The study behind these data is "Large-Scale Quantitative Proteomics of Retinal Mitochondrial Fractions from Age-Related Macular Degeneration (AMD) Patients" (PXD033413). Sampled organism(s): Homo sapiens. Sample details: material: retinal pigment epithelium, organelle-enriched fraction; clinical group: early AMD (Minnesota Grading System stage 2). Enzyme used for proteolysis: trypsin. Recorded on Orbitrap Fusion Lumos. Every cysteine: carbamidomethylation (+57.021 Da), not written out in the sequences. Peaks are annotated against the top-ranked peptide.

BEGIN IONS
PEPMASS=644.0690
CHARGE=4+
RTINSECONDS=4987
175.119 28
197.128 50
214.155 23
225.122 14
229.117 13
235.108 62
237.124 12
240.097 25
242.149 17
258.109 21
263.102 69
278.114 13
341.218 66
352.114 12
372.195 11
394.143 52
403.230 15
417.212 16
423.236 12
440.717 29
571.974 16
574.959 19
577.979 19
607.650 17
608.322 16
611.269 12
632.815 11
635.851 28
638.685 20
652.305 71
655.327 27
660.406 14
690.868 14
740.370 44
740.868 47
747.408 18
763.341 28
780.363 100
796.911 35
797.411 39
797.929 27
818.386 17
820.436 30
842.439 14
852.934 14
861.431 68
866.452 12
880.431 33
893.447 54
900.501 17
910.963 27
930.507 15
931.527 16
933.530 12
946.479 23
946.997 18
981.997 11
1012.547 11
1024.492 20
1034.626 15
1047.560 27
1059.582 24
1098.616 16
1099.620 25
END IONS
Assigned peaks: y1 +R at 175.119, y3 +LD at 403.230, y5 +HD at 655.327, y7 +PQ at 880.431, y7^2+ at 440.717, y10^2+ +LRD at 632.815, y12^2+ +SQ at 740.370, y13^2+ +L at 796.911, y14^2+ +E at 861.431, y15^2+ +V at 910.963, y15^3+ at 607.650, y16^2+ +A at 946.479, y17^2+ +A at 981.997, b2 +(pyro)-EI at 225.122, b5 +EQE at 611.269, y14-NH3^2+ at 852.934, a2 at 197.128, internal AAV at 242.149, y12^2+ isotope at 740.868, y13^2+ isotope at 797.411
Rank 1: (pyro)-EIEQEAAVELSQLRDPQHDLDR
Confidence: 55%
Other possibilities: other (45%)
Observed mass: 2572.247 Da